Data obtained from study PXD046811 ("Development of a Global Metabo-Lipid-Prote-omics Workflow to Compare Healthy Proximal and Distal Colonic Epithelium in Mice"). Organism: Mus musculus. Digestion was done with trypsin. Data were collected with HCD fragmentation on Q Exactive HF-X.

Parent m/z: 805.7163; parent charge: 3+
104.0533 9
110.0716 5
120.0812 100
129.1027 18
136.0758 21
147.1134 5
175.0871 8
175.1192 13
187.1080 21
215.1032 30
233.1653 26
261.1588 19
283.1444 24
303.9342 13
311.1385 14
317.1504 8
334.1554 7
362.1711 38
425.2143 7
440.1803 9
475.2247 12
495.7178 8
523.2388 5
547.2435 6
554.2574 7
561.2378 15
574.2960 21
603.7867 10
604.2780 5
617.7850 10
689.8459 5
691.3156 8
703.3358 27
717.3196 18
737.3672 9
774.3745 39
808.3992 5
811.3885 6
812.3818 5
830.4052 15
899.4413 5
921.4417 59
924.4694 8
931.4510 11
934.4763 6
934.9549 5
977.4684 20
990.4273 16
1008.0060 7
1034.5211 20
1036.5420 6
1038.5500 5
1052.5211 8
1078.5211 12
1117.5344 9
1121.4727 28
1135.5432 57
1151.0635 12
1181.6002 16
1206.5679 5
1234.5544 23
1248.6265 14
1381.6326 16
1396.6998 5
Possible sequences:
  AGDVDRNFDMIFIFAEVNADR | 99%
Modified residues: none; Molecular formula: C106H159N29O34S; Matched intensity: 56%; Bond coverage: 10 of 20; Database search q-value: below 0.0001
Ion assignments:
imm M 104.0533
imm F 120.0812
y1 175.1192
int IF-CO 233.1653
int IF 261.1588
b5-H2O 440.1803
y4 475.2247
b9²⁺ 495.7178
b10²⁺ 561.2378
y5 574.2960
b11²⁺ 617.7850
b12²⁺ 691.3156
y6 703.3358
y7 774.3745
b14-H2O²⁺ 812.3818
y8 921.4417
b9 990.4273
y9 1034.5211
b10 1121.4727
y19-NH3²⁺ 1135.5432
y10 1181.6002
b11 1234.5544
b12 1381.6326
Probably co-isolated: DVFLGTFLYEYSR, 2+, precursor 805.40. Ions: b2 215.1032, b3 362.1711, y3 425.2143, y4 554.2574, y5 717.3196, y6 830.4052, y7 977.4684, y8 1078.5211, y10 1248.6265